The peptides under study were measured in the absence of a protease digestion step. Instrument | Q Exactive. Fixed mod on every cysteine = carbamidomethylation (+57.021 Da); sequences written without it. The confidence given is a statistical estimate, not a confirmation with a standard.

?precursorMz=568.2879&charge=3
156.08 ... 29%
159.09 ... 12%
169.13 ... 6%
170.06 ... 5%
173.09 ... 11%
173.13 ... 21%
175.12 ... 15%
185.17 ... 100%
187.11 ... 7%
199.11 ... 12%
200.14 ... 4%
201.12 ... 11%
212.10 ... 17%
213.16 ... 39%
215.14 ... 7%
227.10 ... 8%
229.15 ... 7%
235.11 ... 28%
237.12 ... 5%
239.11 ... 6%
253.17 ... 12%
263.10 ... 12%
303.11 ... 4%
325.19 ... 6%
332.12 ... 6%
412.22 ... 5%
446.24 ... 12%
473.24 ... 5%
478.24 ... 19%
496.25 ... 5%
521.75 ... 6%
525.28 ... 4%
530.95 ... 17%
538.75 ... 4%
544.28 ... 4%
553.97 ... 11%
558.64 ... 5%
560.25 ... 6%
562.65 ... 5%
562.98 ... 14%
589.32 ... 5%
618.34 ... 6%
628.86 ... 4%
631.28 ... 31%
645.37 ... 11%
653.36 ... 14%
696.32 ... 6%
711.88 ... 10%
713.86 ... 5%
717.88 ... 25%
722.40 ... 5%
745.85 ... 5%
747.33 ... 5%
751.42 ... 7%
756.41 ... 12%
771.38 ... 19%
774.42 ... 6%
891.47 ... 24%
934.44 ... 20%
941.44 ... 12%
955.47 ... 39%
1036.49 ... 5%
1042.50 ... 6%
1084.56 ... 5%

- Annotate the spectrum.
    156.08 y(1)
  303.11 y(2)
  560.25 y(4)
  631.28 y(5)
  955.47 y(8)
  478.24 y(8)²⁺
  1042.50 y(9)
  521.75 y(9)²⁺
  696.32 y(12)²⁺
  745.85 y(13)²⁺
  213.16 b(2)
  239.11 y(2)-CH4SO
  496.25 y(4)-CH4SO
  891.47 y(8)-CH4SO
  446.24 y(8)-CH4SO²⁺
  713.86 y(13)-CH4SO²⁺
  185.17 a(2)
  325.19 internal PNI
  412.22 internal SPNI
  653.36 internal PNIAKE

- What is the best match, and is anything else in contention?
  #1 VIVDFSSPNIAKEM[Oxidation]H - 99%

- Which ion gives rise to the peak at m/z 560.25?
  m/z 560.25 is identified as y(4), representing the last 4 residues (KEMH), charge 1+.

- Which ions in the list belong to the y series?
  y1, y2, y4, y5, y8, y9, y12 and y13.